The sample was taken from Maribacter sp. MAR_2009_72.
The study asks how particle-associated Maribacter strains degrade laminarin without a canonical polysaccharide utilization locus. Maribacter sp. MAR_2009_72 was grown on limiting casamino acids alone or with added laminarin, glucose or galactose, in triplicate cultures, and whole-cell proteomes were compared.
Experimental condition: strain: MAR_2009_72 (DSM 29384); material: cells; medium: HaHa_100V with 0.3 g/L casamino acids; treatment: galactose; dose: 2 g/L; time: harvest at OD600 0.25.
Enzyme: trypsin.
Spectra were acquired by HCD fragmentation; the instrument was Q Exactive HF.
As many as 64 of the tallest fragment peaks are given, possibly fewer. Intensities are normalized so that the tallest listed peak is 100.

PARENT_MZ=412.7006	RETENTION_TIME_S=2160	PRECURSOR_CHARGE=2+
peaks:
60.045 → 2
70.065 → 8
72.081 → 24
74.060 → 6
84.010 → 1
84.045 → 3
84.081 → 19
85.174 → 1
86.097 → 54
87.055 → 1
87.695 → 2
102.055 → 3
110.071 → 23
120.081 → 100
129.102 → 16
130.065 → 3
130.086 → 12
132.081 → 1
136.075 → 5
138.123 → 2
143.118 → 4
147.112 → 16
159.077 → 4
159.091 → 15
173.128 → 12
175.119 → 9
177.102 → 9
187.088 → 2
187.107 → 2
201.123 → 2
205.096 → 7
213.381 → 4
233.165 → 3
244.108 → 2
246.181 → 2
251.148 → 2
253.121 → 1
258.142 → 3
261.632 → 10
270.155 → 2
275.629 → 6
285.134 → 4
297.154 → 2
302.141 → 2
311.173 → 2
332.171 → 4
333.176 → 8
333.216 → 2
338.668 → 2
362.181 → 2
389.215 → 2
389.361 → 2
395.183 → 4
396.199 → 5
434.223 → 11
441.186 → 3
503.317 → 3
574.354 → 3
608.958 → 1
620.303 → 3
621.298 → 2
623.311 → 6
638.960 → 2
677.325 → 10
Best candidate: FGWTGEK
Chance of being right: 99%
Theoretical neutral mass: 823.3865 Da
Cleavages seen: 5 of 6
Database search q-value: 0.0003
Annotation: 74.06 -> imm T, 84.05 -> imm E-H2O, 84.08 -> imm K-NH3, 102.06 -> imm E, 120.08 -> imm F, 129.10 -> y1-H2O, 130.09 -> y1-NH3, 147.11 -> y1, 159.08 -> internal-TG, 159.09 -> imm W, 177.10 -> a2, 187.09 -> b2-H2O, 205.10 -> b2, 244.11 -> internal-GW, 258.14 -> y2-H2O, 302.14 -> y5-NH3²⁺, 333.18 -> y3, 434.22 -> y4, 620.30 -> y5, 677.33 -> y6